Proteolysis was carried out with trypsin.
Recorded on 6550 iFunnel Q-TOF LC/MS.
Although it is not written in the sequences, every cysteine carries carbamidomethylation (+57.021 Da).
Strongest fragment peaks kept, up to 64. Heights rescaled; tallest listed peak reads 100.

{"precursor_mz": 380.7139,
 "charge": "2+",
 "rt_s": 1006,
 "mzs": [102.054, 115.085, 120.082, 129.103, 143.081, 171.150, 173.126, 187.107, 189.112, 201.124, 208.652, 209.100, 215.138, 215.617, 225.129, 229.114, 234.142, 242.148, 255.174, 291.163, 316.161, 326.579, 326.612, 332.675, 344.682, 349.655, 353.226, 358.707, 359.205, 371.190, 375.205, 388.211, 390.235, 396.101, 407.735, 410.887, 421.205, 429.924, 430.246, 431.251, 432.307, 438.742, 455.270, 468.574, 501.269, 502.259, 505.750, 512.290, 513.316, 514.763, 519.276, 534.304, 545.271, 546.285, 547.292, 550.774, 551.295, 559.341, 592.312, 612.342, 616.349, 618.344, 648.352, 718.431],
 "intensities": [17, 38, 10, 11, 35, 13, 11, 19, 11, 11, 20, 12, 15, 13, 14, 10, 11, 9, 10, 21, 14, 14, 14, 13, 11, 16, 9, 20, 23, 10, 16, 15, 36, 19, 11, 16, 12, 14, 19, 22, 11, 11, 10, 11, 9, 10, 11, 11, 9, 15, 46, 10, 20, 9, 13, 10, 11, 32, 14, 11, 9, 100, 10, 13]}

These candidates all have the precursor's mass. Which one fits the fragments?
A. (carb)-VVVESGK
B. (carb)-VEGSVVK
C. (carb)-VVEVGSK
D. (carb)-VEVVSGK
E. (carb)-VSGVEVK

Candidate C, (carb)-VVEVGSK. Series b and y, matched ions: 5 for A, 2 for B, 8 for C, 5 for D and 2 for E.

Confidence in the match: 0.85
Matched peaks:
y2	234.142
y3	291.163
y4	390.235
y5	519.276
y6	618.344
b1	143.081
b2	242.148
b3	371.190
y1-H2O	129.103
y4-NH3++	187.107
y5-H2O	501.269
y5-NH3	502.259
a1	115.085
immonium E	102.054